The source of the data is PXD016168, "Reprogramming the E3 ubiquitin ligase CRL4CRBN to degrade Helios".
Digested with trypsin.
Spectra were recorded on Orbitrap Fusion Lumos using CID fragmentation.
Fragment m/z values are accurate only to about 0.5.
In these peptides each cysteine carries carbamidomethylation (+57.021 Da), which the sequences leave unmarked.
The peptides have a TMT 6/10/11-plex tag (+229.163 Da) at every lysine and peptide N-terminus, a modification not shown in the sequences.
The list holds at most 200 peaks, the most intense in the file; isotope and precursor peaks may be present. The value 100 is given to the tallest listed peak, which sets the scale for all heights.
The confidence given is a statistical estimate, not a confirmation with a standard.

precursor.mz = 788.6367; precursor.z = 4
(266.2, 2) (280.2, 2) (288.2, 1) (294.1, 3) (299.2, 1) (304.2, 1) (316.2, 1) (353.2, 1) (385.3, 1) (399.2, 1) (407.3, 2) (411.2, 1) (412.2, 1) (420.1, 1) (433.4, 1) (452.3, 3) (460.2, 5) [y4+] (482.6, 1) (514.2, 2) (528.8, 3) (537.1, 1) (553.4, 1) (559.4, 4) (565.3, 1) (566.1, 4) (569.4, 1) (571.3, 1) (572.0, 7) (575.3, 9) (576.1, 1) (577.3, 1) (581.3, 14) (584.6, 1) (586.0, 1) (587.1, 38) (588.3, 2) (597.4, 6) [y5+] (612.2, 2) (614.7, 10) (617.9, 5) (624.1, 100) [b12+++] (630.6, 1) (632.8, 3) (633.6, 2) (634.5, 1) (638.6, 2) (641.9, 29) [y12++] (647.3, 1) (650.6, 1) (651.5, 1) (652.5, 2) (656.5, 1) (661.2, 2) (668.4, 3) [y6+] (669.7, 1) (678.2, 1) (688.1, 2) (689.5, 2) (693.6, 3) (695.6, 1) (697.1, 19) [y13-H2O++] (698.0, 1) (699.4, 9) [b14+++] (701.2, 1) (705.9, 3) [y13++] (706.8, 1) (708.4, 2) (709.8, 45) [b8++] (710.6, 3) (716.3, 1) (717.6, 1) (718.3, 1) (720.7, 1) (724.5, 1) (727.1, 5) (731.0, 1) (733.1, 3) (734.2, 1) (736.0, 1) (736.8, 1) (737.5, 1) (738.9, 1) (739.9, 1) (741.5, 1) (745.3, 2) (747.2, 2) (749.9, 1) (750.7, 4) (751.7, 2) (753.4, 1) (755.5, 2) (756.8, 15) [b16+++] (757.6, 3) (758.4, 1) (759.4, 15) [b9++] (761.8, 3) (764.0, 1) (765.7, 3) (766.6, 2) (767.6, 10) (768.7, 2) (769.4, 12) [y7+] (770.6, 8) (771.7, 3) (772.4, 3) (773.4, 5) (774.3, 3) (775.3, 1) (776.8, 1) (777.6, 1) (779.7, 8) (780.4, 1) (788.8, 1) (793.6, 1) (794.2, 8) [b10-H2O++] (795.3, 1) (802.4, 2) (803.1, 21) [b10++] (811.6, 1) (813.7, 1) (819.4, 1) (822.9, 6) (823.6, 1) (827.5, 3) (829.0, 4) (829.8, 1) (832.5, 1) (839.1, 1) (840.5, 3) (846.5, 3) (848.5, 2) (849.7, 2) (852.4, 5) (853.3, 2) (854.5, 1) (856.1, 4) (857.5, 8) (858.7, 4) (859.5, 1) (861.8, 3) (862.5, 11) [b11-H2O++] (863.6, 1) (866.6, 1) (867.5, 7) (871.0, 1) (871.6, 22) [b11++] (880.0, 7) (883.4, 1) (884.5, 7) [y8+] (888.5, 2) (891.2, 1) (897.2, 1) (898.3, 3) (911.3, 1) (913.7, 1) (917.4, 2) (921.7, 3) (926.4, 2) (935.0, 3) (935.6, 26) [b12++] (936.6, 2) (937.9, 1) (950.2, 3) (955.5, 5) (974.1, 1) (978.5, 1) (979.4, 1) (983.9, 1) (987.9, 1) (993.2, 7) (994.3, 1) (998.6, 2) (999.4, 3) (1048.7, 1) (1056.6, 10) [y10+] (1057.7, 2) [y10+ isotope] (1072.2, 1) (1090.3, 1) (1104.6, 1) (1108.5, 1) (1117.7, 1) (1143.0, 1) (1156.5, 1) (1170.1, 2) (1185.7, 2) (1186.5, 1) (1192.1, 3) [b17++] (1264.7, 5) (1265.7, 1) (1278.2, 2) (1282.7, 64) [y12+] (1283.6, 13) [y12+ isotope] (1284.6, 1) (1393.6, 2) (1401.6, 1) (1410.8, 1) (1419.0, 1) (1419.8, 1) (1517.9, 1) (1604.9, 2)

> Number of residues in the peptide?
24 residues long.

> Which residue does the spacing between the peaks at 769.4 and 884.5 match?
The gap amounts to 115.1; the matching residue is aspartate (D) at residue mass 115.0.

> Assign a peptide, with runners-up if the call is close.
KPECGSWDVSHQPETADTAHGVER
Match confidence: 0.99

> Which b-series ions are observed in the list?
b8, b9, b10, b11, b12, b14, b16 and b17.